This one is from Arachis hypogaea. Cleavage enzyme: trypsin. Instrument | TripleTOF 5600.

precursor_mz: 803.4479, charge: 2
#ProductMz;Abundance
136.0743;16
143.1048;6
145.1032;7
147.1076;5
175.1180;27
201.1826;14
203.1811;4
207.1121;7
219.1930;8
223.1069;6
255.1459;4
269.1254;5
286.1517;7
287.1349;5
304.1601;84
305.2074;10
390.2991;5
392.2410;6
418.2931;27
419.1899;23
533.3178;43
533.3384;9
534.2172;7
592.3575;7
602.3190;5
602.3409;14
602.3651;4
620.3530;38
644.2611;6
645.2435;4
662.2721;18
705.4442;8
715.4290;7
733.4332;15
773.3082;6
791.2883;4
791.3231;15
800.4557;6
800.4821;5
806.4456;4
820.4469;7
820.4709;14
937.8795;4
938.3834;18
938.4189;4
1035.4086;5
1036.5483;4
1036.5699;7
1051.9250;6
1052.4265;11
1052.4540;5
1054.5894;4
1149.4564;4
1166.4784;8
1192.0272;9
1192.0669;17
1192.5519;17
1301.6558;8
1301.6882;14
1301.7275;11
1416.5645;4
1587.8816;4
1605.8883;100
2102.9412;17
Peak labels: y1 +R at 175.1180 | y7 at 800.4557 | b1 +[iTRAQ8plex]-S at 392.2410 | b4 +WLD at 806.4456 | y2-NH3 at 255.1459 | parent at 1605.8883
First choice: [iTRAQ8plex]-SWLDVLSQTPR
Confidence in the match: low
Not ruled out: [iTRAQ8plex]-LVWNWQGLER isolated at M+1, very low
Precursor neutral mass: 1604.881 Da